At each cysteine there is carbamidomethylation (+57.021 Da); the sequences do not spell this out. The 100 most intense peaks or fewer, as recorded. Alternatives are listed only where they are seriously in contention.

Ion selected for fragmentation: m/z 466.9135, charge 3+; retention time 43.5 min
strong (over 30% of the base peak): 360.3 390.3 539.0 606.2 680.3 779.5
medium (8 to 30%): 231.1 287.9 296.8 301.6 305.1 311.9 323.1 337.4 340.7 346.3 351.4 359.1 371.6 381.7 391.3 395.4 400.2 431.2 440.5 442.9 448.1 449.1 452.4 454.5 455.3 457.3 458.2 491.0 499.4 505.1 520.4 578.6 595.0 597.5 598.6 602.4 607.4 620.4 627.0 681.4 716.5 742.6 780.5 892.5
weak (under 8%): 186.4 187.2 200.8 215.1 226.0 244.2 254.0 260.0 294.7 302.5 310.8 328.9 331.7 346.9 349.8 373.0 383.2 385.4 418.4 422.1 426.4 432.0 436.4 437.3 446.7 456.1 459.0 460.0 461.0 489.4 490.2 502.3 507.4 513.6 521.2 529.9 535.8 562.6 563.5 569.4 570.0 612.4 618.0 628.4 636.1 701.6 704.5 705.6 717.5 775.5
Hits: {"GKHPSIVCEFPK": "near certain, 99%"}
Molecular formula: C63H99N17O17S
Bond coverage: 8 of 11
Taxon: Saccharomyces cerevisiae
Measured neutral mass: 1397.719 Da
Annotated peaks:
y2 244.2
b3 323.1
b7++ 360.3
y6++ 390.3
b8++ 440.5
b9++ 505.1
b5 507.4
y4 520.4
y4 isotope 521.2
y9++ 539.0
b10++ 578.6
b6 620.4
b11++ 627.0
y5 680.3
y5 isotope 681.4
y6 779.5
y6 isotope 780.5
y7 892.5

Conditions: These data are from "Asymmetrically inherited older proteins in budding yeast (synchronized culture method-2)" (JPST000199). Organism of origin: Saccharomyces cerevisiae. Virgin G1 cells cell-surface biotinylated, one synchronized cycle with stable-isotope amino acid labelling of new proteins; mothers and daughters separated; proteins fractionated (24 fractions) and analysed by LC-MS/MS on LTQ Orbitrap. Conditions of this sample: run type: fraction series; material: daughter cells; time: one synchronized cell cycle from virgin G1 cells; fraction: 23. Digestion protease: trypsin. The mass spectrometer used for acquisition was LTQ Orbitrap. Fragment tolerance: 0.5 m/z.